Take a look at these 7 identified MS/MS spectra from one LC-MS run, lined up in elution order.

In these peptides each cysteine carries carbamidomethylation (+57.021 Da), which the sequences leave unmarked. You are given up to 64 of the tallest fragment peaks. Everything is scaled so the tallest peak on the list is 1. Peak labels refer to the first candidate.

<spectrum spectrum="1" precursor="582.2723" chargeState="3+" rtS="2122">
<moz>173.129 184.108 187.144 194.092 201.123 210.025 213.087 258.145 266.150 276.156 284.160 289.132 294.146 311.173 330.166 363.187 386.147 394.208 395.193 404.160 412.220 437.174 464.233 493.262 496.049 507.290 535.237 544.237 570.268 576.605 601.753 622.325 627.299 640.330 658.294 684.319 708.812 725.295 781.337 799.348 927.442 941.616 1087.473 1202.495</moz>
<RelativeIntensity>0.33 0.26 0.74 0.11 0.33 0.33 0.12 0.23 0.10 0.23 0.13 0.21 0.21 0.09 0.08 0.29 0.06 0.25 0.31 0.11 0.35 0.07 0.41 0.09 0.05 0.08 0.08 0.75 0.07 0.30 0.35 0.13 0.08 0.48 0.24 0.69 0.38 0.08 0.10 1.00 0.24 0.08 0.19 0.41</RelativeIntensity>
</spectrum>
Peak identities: y(2) +EK at 276.156, y(3) +S at 363.187, y(4) +T at 464.233, y(5) +Y at 627.299, y(6) +G at 684.319, y(7) +D at 799.348, y(8) +K at 927.442, y(9) +C at 1087.473, y(9) 2+ at 544.237, y(10) +D at 1202.495, y(10) 2+ at 601.753, y(11) 2+ +I at 658.294, y(12) 2+ +T at 708.812, y(2)-H2O at 258.145, y(7)-H2O at 781.337, y(9)-H2O 2+ at 535.237, b(2)-NH3 at 213.087, b(3)-H2O at 311.173, b(4)-H2O at 412.220, b(6)-H2O at 640.330, p-NH3 3+ at 576.605, int. TV-CO at 173.129, int. TV at 201.123, int. CK at 289.132, int. TID at 330.166, int. DCK at 404.160
Assignment: QTVTIDCKDGYTSEK, secure, 99%
Elemental formula: C72H117N19O29S
Precursor mass error: -2.0 ppm
Species: Salmo salar
Measured neutral mass: 1743.795 Da

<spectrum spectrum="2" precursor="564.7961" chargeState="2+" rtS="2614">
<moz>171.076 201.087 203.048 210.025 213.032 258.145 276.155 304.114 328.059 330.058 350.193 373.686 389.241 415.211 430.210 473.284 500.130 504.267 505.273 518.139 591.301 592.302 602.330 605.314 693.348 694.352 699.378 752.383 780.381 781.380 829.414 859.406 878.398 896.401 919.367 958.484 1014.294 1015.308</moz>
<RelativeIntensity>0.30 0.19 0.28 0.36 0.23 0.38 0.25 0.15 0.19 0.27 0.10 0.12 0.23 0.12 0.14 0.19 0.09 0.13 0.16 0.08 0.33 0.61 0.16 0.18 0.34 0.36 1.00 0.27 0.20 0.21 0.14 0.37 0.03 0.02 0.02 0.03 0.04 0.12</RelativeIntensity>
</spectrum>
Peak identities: y(4) at 473.284, y(5) +E at 602.330, y(6) +P at 699.378, y(6) 2+ at 350.193, y(7) +C at 859.406, y(8) +V at 958.484, b(4) at 430.210
Assignment: LGVCPEAVQR, secure, 99%
Elemental formula: C47H81N15O15S
Precursor mass error: +1.7 ppm
Measured neutral mass: 1127.578 Da

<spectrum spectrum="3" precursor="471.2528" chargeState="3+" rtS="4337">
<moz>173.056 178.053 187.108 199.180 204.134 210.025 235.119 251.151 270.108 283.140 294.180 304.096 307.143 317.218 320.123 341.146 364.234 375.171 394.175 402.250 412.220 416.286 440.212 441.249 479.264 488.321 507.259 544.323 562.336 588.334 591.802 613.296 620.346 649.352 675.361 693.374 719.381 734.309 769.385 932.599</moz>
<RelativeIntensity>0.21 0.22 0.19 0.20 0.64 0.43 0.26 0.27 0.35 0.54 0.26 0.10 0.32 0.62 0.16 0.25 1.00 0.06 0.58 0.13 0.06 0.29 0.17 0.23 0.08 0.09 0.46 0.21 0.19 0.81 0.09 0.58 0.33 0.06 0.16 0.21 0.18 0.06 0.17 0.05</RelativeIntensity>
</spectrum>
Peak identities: y(2) +GK at 204.134, y(3) +L at 317.218, y(4) +V at 416.286, y(6) +GD at 588.334, y(7) +M at 719.381, b(3) +LLH at 364.234, b(5) +PT at 562.336, b(6) +M at 693.374, y(2)-NH3 at 187.108, b(5)-H2O at 544.323, b(6)-H2O at 675.361, a(2) at 199.180, int. GD at 173.056, int. HP at 235.119, int. LH at 251.151, int. MGD at 304.096
Assignment: LLHPTMMGDVLGK, secure, 99%
Elemental formula: C62H106N16O17S2
Precursor mass error: +0.2 ppm
Species: Salmo salar
Measured neutral mass: 1410.737 Da

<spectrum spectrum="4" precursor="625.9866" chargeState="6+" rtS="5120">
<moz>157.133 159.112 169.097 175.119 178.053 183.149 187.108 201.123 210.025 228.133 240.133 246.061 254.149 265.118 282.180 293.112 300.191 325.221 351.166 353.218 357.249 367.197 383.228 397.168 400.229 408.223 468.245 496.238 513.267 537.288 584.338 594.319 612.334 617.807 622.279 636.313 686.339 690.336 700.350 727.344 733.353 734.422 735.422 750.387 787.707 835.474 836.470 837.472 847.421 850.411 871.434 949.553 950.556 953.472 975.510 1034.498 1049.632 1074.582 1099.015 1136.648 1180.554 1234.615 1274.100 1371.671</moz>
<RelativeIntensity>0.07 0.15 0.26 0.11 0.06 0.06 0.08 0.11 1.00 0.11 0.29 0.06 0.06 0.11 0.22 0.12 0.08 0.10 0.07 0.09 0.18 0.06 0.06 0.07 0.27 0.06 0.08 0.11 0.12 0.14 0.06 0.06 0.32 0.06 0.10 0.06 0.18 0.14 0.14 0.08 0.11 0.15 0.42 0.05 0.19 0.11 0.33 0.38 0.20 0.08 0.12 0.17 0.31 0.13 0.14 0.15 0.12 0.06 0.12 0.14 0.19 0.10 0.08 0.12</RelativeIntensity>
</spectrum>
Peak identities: y(1) +R at 175.119, y(3) +PQ at 400.229, y(4) +H at 537.288, y(5) +Y at 700.350, y(6) +F at 847.421, y(7) +K at 975.510, y(8) +V at 1074.582, y(9) +C at 1234.615, y(9) 2+ at 617.807, y(10) +H at 1371.671, y(10) 2+ at 686.339, y(11) 2+ +K at 750.387, y(13) 2+ +NQ at 871.434, y(15) 2+ +YY at 1034.498, y(16) 2+ +E at 1099.015, y(17) 2+ +Y at 1180.554, b(2) +VQ at 228.133, b(5) +EVG at 513.267, b(6) +V at 612.334, b(5)-NH3 at 496.238, b(6)-H2O at 594.319, b(8)-H2O at 835.474, a(6) at 584.338, int. PAA at 240.133, int. ISV-H2O at 282.180, int. ISV at 300.191, int. PAAI at 353.218
Assignment: VQEVGVLQPAAISVYEYYNQKHCVKFYHPQR, secure, 99%
Elemental formula: C172H256N46O47S
Precursor mass error: -0.5 ppm
Measured neutral mass: 3749.876 Da

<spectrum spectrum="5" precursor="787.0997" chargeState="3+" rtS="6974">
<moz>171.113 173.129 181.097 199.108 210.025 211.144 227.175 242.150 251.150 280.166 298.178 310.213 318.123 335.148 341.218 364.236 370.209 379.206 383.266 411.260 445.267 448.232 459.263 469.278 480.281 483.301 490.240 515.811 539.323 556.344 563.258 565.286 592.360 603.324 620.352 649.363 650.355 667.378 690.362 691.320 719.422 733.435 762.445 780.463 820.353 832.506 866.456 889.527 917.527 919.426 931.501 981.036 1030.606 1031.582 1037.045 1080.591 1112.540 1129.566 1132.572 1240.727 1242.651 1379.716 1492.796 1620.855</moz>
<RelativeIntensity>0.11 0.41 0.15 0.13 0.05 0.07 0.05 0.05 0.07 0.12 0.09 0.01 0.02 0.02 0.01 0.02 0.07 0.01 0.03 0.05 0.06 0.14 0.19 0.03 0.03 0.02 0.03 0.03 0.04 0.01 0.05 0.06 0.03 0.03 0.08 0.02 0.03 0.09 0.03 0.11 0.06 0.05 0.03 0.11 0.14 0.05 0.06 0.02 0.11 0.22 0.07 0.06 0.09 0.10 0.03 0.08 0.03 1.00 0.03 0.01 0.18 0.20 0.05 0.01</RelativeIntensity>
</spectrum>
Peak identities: y(2) +CR at 335.148, y(3) +I at 448.232, y(4) +D at 563.258, y(5) +Q at 691.320, y(6) +E at 820.353, y(7) +V at 919.426, y(9) +PI at 1129.566, y(9) 2+ at 565.286, y(10) +L at 1242.651, y(11) +H at 1379.716, y(11) 2+ at 690.362, y(12) +I at 1492.796, y(13) +Q at 1620.855, y(15) 2+ +LQ at 931.501, y(16) 2+ +V at 981.036, b(3) +SLP at 298.178, y(2)-NH3 at 318.123, y(9)-NH3 at 1112.540, y(14)-NH3 2+ at 866.456, b(3)-H2O at 280.166, b(5)-H2O at 480.281, a(2) at 173.129, int. PT-CO at 171.113, int. PT-H2O at 181.097, int. PT at 199.108, int. LP at 211.144, int. LQ at 242.150, int. IH at 251.150, int. PIV at 310.213, int. VLQ at 341.218, int. IHL at 364.236, int. LQQ at 370.209, int. QIH at 379.206, int. LPTV at 411.260, int. VLQQ at 469.278, int. PTVLQQ at 667.378
Assignment: SLPTVLQQIHLPIVEQDICR, secure, 99%
Elemental formula: C104H175N29O31S
Precursor mass error: +1.8 ppm
Species: Salmo salar
Measured neutral mass: 2358.277 Da

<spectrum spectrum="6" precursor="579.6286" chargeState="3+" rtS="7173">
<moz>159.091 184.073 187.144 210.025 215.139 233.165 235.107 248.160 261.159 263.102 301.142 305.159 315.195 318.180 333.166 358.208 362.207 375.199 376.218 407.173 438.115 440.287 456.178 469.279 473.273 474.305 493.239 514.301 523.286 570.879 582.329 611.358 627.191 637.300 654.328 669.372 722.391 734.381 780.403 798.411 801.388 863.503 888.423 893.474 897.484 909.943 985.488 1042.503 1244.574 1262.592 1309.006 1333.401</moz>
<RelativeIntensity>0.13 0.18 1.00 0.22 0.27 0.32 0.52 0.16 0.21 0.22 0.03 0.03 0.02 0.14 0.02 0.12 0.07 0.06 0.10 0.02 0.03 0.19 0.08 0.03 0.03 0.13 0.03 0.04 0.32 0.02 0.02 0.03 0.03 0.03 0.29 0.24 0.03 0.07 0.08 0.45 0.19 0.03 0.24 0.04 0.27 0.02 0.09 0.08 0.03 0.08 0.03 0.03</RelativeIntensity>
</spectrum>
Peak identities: y(2) +TK at 248.160, y(3) +Q at 376.218, y(4) +F at 523.286, y(5) +M at 654.328, y(6) +F at 801.388, y(7) +S at 888.423, y(8) +P at 985.488, y(8) 2+ at 493.239, y(9) +G at 1042.503, y(11) +GY at 1262.592, b(2) +TI at 215.139, b(3) +F at 362.207, y(3)-H2O at 358.208, y(5)-NH3 at 637.300, y(11)-H2O at 1244.574, b(5)-H2O at 514.301, b(7)-H2O at 734.381, a(2) at 187.144, int. IF-CO at 233.165, int. SF at 235.107, int. IF at 261.159, int. FLG at 318.180, int. MFQ at 407.173
Assignment: TIFLGYGPSFMFQTK, secure, 99%
Elemental formula: C84H121N17O21S
Precursor mass error: -0.2 ppm
Measured neutral mass: 1735.864 Da

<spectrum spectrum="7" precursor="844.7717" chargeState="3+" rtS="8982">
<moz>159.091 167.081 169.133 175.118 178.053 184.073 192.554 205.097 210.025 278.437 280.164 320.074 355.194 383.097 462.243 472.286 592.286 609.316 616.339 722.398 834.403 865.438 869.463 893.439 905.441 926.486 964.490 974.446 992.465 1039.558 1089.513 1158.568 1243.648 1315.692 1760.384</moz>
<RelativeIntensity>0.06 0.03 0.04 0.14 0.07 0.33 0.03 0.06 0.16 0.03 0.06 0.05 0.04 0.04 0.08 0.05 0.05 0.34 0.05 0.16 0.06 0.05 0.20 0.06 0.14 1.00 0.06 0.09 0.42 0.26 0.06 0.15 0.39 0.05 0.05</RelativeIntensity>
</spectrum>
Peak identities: y(1) +R at 175.118, y(3) +TW at 462.243, y(4) +F at 609.316, y(5) +L at 722.398, y(6) +F at 869.463, y(7) +G at 926.486, y(8) +L at 1039.558, y(10) +GF at 1243.648, b(6) at 616.339, b(8) +SM at 834.403, b(9) +A at 905.441, b(10) +S at 992.465, b(11) +P at 1089.513, y(4)-NH3 at 592.286, b(10)-H2O at 974.446, int. GF at 205.097, int. PSIG at 355.194, W immonium at 159.091
Assignment: KDGITTSMASPSIGFLGFLFTWR, secure, 99%
Elemental formula: C118H178N28O32S
Precursor mass error: +2.0 ppm
Species: Salmo salar
Measured neutral mass: 2531.293 Da

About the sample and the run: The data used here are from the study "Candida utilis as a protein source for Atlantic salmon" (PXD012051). Sample from Salmo salar. Protease: trypsin. Spectra were acquired on Q Exactive.